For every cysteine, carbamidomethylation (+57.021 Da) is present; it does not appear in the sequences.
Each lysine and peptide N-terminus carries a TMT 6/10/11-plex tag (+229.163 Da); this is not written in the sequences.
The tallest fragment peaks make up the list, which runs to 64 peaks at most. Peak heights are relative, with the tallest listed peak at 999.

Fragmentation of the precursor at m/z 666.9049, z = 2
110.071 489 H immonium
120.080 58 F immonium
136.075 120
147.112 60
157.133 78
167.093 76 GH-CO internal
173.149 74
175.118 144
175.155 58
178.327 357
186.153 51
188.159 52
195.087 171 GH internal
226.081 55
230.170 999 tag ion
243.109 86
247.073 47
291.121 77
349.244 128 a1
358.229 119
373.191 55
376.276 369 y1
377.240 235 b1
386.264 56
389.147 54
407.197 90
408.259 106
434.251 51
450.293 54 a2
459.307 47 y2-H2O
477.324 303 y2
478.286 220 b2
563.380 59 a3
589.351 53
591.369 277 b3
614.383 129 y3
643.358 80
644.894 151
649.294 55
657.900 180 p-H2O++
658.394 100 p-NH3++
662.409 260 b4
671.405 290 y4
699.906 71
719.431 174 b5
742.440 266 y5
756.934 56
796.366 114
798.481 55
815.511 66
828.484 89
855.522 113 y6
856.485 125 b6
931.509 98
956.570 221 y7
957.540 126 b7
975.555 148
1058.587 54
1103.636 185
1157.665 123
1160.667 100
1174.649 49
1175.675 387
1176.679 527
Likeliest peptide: FTLAGHTK (confidence 99%)
Elemental formula: C56[13C]8H103N13[15N]2O15; Calculated monoisotopic mass: 1331.7967 Da; Precursor error: -1.1 ppm; Intensity explained: 56%; Backbone bonds with an ion: 7 of 7; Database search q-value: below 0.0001; Taxon: Homo sapiens; Order not fixed by the main ion series: none

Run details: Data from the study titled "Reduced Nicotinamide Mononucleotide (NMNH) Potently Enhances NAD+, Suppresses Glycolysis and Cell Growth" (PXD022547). Source organism: Homo sapiens. Conditions of this sample: material: cultured cells. The protease here was trypsin. How were the spectra acquired? On Orbitrap Fusion Lumos, using HCD.